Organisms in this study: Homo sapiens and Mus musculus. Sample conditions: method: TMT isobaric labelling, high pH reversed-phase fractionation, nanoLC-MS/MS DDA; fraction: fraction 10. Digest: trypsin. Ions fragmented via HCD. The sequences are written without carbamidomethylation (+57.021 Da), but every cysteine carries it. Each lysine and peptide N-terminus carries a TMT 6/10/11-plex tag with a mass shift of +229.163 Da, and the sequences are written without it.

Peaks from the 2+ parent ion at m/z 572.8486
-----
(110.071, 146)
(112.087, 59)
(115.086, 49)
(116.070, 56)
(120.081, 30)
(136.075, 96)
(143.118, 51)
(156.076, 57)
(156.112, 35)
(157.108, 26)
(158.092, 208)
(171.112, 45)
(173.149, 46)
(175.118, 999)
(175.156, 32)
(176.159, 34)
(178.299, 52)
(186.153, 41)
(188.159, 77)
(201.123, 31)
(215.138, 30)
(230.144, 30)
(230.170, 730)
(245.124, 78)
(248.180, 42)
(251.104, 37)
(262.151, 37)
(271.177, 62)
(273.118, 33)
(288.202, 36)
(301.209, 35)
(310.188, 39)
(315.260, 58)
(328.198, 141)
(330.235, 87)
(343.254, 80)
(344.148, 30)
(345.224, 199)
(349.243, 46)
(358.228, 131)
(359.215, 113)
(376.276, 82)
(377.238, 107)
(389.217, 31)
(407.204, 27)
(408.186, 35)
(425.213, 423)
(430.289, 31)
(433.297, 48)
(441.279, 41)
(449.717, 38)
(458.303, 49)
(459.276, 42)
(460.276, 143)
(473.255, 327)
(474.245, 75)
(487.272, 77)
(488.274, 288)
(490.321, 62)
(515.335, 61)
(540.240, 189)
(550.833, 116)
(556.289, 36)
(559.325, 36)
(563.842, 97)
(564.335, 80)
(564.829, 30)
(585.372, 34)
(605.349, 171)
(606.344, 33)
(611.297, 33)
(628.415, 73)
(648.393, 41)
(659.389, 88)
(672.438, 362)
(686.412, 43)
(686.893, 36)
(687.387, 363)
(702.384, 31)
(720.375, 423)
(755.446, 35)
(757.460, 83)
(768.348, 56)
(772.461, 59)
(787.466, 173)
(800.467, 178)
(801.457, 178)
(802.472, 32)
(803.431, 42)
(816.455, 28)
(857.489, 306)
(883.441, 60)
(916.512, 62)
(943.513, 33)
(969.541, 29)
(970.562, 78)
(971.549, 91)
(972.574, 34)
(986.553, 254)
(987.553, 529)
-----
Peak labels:
112.09	imm(R-17)
157.11	y1-18
158.09	y1-17
175.12	y1
230.17	whole tag
271.18	y2-17
288.20	y2
328.20	y3-17
330.24	a1
345.22	y3
358.23	b1
441.28	y4-17
458.30	y4
473.26	b2
556.29	b3-18
563.84	parent-18^2
564.34	parent-17^2
659.39	a4
672.44	y6
687.39	b4
787.47	y7
800.47	b5
857.49	b6
Call: QDTLIGLR (98%)
PTMs: only the fixed ones; Precursor mass error: +1.0 ppm; Share of listed intensity explained: 44%; Bond coverage: 6 of 7; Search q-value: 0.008; Neutral mass: 1143.683 Da